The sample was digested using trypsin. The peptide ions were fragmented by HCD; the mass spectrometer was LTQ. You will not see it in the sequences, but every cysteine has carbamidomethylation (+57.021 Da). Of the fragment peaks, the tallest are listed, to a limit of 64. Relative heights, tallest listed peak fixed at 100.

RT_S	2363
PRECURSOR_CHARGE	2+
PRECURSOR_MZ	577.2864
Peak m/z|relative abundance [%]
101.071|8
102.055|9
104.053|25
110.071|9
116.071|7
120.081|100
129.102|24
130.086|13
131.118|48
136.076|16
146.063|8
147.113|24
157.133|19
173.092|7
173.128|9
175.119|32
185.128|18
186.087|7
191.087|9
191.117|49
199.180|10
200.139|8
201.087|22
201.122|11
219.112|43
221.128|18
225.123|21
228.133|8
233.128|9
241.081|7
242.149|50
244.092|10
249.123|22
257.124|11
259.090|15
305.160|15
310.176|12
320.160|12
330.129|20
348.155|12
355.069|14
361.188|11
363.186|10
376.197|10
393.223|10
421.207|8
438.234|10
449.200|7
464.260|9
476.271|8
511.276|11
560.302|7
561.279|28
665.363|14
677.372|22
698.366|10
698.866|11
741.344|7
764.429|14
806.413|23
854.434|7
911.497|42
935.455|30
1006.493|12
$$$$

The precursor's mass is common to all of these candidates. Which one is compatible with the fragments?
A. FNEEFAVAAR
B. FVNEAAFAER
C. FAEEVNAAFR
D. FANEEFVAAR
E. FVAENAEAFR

Pick C, FAEEVNAAFR.

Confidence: 99%
What each peak is: 120.081 imm F | 191.117 a2 | 219.112 b2 | 175.119 y1 | 935.455 y8 | 561.279 y5-NH3 | 806.413 y7 | 677.372 y6 | 330.129 internal AEE | 305.160 y2-NH3 | 348.155 b3 | 1006.493 y9 | 320.160 a3 | 257.124 internal NAA | 376.197 y3-NH3 | 393.223 y3 | 102.055 imm E | 464.260 y4